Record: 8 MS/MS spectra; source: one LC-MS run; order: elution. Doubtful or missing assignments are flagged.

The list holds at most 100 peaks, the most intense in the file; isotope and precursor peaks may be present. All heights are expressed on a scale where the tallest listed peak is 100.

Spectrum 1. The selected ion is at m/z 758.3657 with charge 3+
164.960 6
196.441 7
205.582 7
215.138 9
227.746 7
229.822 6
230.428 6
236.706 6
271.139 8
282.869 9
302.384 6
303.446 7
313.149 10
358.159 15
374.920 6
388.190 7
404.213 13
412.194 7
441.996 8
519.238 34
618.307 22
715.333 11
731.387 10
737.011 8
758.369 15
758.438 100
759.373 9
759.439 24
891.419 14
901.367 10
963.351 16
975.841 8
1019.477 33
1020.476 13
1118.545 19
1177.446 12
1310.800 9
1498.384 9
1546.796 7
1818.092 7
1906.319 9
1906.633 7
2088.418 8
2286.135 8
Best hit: AAQNSKDPNTQVGAC[+57.0215]IVN[+0.9840]QEK
Confidence: good, 90%
PTMs: carbamidomethylation on C15 and deamidation on N18
Calculated monoisotopic mass: 2272.0754 Da
Share of listed intensity explained: 33%
Bonds covered: 9 of 20
Organism: Sparus aurata
Fragment ions: 404.213 -> y3 +QEK; 519.238 -> y4 +N[+0.9840]; 618.307 -> y5 +V; 731.387 -> y6 +I; 891.419 -> y7 +C[+57.0215]; 1019.477 -> y9 +GA; 1118.545 -> y10 +V; 271.139 -> b3 +AAQ; 715.333 -> b7; 313.149 -> int PNT; 1020.476 -> y9 isotope

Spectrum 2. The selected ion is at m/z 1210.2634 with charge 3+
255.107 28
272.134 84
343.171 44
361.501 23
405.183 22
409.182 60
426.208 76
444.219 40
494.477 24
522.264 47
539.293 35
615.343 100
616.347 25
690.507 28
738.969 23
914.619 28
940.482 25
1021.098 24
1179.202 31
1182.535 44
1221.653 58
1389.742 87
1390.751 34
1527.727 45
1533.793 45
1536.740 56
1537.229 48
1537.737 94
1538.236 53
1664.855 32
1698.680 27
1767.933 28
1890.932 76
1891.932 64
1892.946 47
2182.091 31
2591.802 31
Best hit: NR[+0.9840]ATLPQYASSASVYQPEMGSPAPAITSHPGVTNK
Confidence: good, 90%
PTMs: citrullination on R2
Calculated monoisotopic mass: 3627.7628 Da
Share of listed intensity explained: 70%
Bonds covered: 10 of 34
Organism: Sparus aurata
Fragment ions: 615.343 -> y6; 940.482 -> y9 +TSH; 1221.653 -> y12 +PAI; 1389.742 -> y14 +PA; 1533.793 -> y16 +GS; 1890.932 -> y19 +PEM; 1536.740 -> y30^2; 272.134 -> b2 +NR[+0.9840]; 343.171 -> b3 +A; 444.219 -> b4 +T; 1527.727 -> y30-H2O^2; 255.107 -> b2-NH3; 426.208 -> b4-H2O; 539.293 -> b5-H2O; 616.347 -> y6 isotope; 1390.751 -> y14 isotope; 1537.229 -> y30^2 isotope; 1537.737 -> y30^2 2nd isotope; 1538.236 -> y30^2 3rd isotope; 1891.932 -> y19 isotope; 1892.946 -> y19 2nd isotope

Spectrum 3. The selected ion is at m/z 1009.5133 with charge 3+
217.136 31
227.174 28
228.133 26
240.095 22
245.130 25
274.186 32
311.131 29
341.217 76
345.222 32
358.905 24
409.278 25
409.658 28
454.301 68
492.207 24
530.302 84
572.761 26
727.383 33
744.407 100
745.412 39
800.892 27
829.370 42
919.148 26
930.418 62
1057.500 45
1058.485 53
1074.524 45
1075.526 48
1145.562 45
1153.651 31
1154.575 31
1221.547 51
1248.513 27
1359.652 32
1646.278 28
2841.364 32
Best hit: LLNLLSQAQTASGPMVEQASQDGR[+0.9840]GQAVR
Confidence: tentative, 40%
Fragment ions: 274.186 -> y2 +VR; 345.222 -> y3 +A; 530.302 -> y5 +GQ; 744.407 -> y7 +GR[+0.9840]; 1074.524 -> y10 +SQD; 1145.562 -> y11 +A; 227.174 -> b2 +LL; 341.217 -> b3 +N; 454.301 -> b4 +L; 1153.651 -> b11; 727.383 -> y7-NH3; 1057.500 -> y10-NH3; 228.133 -> int LN; 745.412 -> y7 isotope; 1075.526 -> y10 isotope

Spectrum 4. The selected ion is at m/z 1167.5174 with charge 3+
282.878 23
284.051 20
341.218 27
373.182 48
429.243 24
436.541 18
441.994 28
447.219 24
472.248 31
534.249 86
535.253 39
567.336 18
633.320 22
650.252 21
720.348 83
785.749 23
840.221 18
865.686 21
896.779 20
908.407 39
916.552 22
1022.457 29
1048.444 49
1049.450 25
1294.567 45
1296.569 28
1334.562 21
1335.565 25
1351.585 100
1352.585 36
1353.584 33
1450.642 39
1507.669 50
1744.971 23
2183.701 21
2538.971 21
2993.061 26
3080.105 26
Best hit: N[+0.9840]TRVSYASDGLDGMAGSFYGVGGTNNGMSVSGNEK
Confidence: fair, 75%
Alternatives: NTRVSYASDGLDGMAGSFYGVGGTNNGMSVSGNEK selected as M+1 - speculative, 15%
The extra dalton could be deamidation or an isotope peak.
Organism: Sparus aurata
Fragment ions (first sequence): 447.219 -> y4; 534.249 -> y5 +S; 633.320 -> y6 +V; 720.348 -> y7 +S; 908.407 -> y9 +GM; 1022.457 -> y10 +N; 1294.567 -> y13 +GTN; 1351.585 -> y14 +G; 1450.642 -> y15 +V; 1507.669 -> y16 +G; 373.182 -> b3 +N[+0.9840]TR; 472.248 -> b4 +V; 1334.562 -> y14-NH3; 535.253 -> y5 isotope; 1335.565 -> y14-NH3 isotope; 1352.585 -> y14 isotope; 1353.584 -> y14 2nd isotope

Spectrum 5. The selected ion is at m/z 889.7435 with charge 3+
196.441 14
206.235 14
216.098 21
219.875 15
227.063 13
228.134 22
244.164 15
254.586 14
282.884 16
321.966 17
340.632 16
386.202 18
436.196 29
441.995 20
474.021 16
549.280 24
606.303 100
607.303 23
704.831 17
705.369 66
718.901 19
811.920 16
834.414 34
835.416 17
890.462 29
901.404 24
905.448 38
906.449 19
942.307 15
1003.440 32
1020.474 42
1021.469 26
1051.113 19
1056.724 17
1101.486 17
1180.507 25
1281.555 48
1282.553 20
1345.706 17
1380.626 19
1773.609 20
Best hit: GLNTPFN[+0.9840]ELGQNVTC[+57.0215]DAEVGLTC[+57.0215]R selected as M+1
Confidence: tentative, 45%
Alternatives: GLNTPFNELGQN[+0.9840]VTC[+57.0215]DAEVGLTC[+57.0215]R selected as M+1 - speculative, 30%; GLNTPFNELGQ[+0.9840]NVTC[+57.0215]DAEVGLTC[+57.0215]R selected as M+1 - speculative, 10%
Fragment ions (first sequence): 436.196 -> y3 +TC[+57.0215]R; 549.280 -> y4 +L; 606.303 -> y5 +G; 705.369 -> y6 +V; 834.414 -> y7 +E; 905.448 -> y8 +A; 1020.474 -> y9 +D; 1180.507 -> y10 +C[+57.0215]; 1281.555 -> y11 +T; 1380.626 -> y12 +V; 386.202 -> b4; 1003.440 -> y9-NH3; 216.098 -> int NT; 228.134 -> int LN; 607.303 -> y5 isotope; 835.416 -> y7 isotope; 906.449 -> y8 isotope; 1021.469 -> y9 isotope; 1282.553 -> y11 isotope

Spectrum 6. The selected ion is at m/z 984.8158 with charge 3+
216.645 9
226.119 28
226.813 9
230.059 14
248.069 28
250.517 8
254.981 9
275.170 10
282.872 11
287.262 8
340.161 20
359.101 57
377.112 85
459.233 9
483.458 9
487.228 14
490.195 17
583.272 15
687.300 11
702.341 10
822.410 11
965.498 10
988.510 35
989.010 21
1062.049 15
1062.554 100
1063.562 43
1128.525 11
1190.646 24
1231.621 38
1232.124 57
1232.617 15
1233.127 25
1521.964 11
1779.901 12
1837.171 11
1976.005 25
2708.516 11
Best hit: C[+57.0215]SELPQNFPVTEEMVKPFLEGGSSLR selected as M+1
Confidence: good, 90%
PTMs: carbamidomethylation on C1
Calculated monoisotopic mass: 2950.4205 Da
Share of listed intensity explained: 81%
Bonds covered: 9 of 25
Organism: Sparus aurata
Fragment ions: 965.498 -> y9; 1062.554 -> y10 +P; 1190.646 -> y11 +K; 1779.901 -> y16; 1976.005 -> y18 +PV; 988.510 -> y18^2; 1062.049 -> y19^2 +F; 1231.621 -> y22^2 +PQN; 248.069 -> b2 +C[+57.0215]S; 377.112 -> b3 +E; 490.195 -> b4 +L; 230.059 -> b2-H2O; 359.101 -> b3-H2O; 226.119 -> int PQ; 340.161 -> int PQN; 487.228 -> int PQNF; 687.300 -> int PVTEEM; 989.010 -> y18^2 isotope; 1063.562 -> y10 isotope; 1232.124 -> y22^2 isotope; 1232.617 -> y22^2 2nd isotope; 1233.127 -> y22^2 3rd isotope

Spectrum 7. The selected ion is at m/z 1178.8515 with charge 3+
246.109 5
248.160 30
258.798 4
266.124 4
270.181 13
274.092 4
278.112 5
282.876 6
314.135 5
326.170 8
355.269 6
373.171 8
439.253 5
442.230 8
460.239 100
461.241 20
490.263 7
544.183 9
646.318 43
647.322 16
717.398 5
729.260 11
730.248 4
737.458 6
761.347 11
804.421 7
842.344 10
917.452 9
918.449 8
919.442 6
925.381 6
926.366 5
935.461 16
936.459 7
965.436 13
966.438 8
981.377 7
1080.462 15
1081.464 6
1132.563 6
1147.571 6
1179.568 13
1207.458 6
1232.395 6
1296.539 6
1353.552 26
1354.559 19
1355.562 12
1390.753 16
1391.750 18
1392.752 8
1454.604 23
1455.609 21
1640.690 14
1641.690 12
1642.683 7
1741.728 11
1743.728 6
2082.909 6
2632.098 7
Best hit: IVGIGYNSMP[+15.9949]NGC[+57.0215]DGQLTWTGSEDGFDWPDTK selected as M+1
Confidence: good, 85%
PTMs: oxidation on P10 and carbamidomethylation on C13
Calculated monoisotopic mass: 3532.5188 Da
Share of listed intensity explained: 70%
Bonds covered: 15 of 31
Fragment ions: 248.160 -> y2 +TK; 460.239 -> y4 +PD; 646.318 -> y5 +W; 761.347 -> y6 +D; 965.436 -> y8 +GF; 1080.462 -> y9 +D; 1296.539 -> y11 +SE; 1353.552 -> y12 +G; 1454.604 -> y13 +T; 1640.690 -> y14 +W; 1741.728 -> y15 +T; 270.181 -> b3 +IVG; 717.398 -> b7; 804.421 -> b8 +S; 935.461 -> b9 +M; 442.230 -> y4-H2O; 917.452 -> b9-H2O; 246.109 -> int TGS; 278.112 -> int YN; 314.135 -> int PDT; 461.241 -> y4 isotope; 647.322 -> y5 isotope; 918.449 -> b9-H2O isotope; 936.459 -> b9 isotope; 966.438 -> y8 isotope; 1081.464 -> y9 isotope; 1354.559 -> y12 isotope; 1355.562 -> y12 2nd isotope; 1455.609 -> y13 isotope; 1641.690 -> y14 isotope; 1642.683 -> y14 2nd isotope

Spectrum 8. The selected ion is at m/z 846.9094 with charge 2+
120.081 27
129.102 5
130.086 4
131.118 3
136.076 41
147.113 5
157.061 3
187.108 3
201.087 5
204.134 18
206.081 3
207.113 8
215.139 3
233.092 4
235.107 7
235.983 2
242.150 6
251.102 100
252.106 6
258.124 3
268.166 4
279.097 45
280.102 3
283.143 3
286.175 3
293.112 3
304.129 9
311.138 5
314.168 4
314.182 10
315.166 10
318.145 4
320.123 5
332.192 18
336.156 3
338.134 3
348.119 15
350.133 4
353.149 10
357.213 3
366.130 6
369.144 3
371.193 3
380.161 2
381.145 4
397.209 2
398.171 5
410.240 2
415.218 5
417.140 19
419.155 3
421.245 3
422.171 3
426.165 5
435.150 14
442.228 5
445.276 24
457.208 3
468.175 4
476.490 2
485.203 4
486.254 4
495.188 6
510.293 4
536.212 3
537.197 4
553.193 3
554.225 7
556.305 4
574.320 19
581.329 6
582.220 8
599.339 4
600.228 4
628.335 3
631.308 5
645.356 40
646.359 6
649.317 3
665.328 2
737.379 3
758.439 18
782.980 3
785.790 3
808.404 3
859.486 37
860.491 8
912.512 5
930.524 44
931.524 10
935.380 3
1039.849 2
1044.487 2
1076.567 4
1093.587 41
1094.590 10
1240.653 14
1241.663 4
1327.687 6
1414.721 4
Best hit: DYSSFYATIAELQGK
Confidence: fair, 75%
Fragment ions: 147.113 -> y1 +K; 204.134 -> y2 +G; 332.192 -> y3 +Q; 445.276 -> y4 +L; 574.320 -> y5 +E; 645.356 -> y6 +A; 758.439 -> y7 +I; 859.486 -> y8 +T; 930.524 -> y9 +A; 1093.587 -> y10 +Y; 1240.653 -> y11 +F; 1327.687 -> y12 +S; 1414.721 -> y13 +S; 279.097 -> b2 +DY; 366.130 -> b3 +S; 600.228 -> b5 +SF; 935.380 -> b8 +YAT; 129.102 -> y1-H2O; 130.086 -> y1-NH3; 187.108 -> y2-NH3; 314.182 -> y3-H2O; 315.166 -> y3-NH3; 556.305 -> y5-H2O; 628.335 -> y6-NH3; 421.245 -> y8-H2O^2; 912.512 -> y9-H2O; 1076.567 -> y10-NH3; 348.119 -> b3-H2O; 435.150 -> b4-H2O; 582.220 -> b5-H2O; 251.102 -> a2; 338.134 -> a3; 201.087 -> int AE; 207.113 -> int SF-CO; 215.139 -> int TI; 235.107 -> int SF; 242.150 -> int LQ; 268.166 -> int ATI-H2O; 283.143 -> int FY-CO; 286.175 -> int ATI; 311.138 -> int FY; 318.145 -> int YAT-H2O; 336.156 -> int YAT; 357.213 -> int ATIA; 371.193 -> int ELQ; 380.161 -> int SFY-H2O; 398.171 -> int SFY; 415.218 -> int TIAE; 442.228 -> int AELQ; 485.203 -> int YSSF; 120.081 -> imm F; 136.076 -> imm Y; 252.106 -> a2 isotope; 280.102 -> b2 isotope; 646.359 -> y6 isotope; 860.491 -> y8 isotope; 931.524 -> y9 isotope; 1094.590 -> y10 isotope; 1241.663 -> y11 isotope

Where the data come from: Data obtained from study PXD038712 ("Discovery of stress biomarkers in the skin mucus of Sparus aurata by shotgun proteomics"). The sample under study is from Sparus aurata. Experimental condition: material: skin mucus; treatment: hypoxia. enzyme=trypsin. Run on Q Exactive.